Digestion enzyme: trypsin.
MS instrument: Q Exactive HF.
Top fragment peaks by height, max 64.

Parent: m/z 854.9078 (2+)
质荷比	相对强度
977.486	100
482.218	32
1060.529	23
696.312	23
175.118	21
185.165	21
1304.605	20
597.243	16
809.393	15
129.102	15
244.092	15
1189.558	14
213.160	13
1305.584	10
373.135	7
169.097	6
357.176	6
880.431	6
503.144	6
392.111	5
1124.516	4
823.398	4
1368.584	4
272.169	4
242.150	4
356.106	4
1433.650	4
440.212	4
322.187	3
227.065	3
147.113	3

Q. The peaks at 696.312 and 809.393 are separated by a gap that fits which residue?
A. Gap of 113.081 observed, consistent with residue mass 113.084 for leucine or isoleucine (L/I).

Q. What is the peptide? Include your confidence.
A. VLQDEM(ox)PAIVDC(cam)FR [firm, 99%]

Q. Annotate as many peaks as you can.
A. 169.097 [int(PA)], 175.118 [y1], 185.165 [a2], 213.160 [b2], 242.150 [int(LQ)], 244.092 [int(QD)], 322.187 [y2], 357.176 [int(LQD)], 373.135 [int(QDE)], 392.111 [int(DEM(ox))], 482.218 [y3], 597.243 [y4], 696.312 [y5], 809.393 [y6], 880.431 [y7], 977.486 [y8], 1124.516 [y9], 1189.558 [y10-CH4SO], 1368.584 [y11]

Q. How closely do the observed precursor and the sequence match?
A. Theoretical m/z 854.9053; mass error +2.9 ppm.

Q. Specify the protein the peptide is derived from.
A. Aminobutyraldehyde dehydrogenase (SAMN04488557_2568, A0A1I7NL48, Hyphomicrobium facile), residues 97 to 110.